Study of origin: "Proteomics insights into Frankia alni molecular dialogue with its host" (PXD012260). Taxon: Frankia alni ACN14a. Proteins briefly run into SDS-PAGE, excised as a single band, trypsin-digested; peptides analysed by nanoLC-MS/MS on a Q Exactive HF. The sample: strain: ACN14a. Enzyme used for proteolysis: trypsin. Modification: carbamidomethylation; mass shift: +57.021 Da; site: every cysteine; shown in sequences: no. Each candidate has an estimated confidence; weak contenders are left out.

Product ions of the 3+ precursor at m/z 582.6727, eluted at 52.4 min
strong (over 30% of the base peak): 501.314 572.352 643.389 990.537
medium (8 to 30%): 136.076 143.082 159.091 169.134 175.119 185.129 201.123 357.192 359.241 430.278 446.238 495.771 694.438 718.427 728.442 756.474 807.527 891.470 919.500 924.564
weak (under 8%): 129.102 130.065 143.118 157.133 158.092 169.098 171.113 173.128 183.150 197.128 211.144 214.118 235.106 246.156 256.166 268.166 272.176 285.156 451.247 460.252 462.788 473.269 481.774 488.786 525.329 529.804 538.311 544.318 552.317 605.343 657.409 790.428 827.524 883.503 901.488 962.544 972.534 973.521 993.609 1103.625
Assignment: VTGPHLISNALAAAALAR
Confidence: high, 99%
Mods: none; Matched intensity: 67%; Protein match: UDP-N-acetylmuramoylalanine--D-glutamate ligase (murD, Q0RNP3); Residues: 284-301; Observed mass: 1744.996 Da
Peak identities: 643.389 -> y7 | 572.352 -> y6 | 990.537 -> b10 | 501.314 -> y5 | 430.278 -> y4 | 175.119 -> y1 | 919.500 -> b9 | 756.474 -> y8 | 495.771 -> b10^2 | 359.241 -> y3 | 201.123 -> b2 | 718.427 -> b7 | 185.129 -> AL internal | 143.082 -> AA internal | 157.133 -> AL-28 internal | 214.118 -> AAA internal | 605.343 -> b6 | 173.128 -> a2 | 901.488 -> b9-18 | 246.156 -> y2 | 451.247 -> b9-18^2 | 460.252 -> b9^2 | 962.544 -> a10 | 1103.625 -> b11 | 972.534 -> b10-18 | 552.317 -> b11^2 | 285.156 -> AAAA internal | 158.092 -> y1-17 | 256.166 -> ALA internal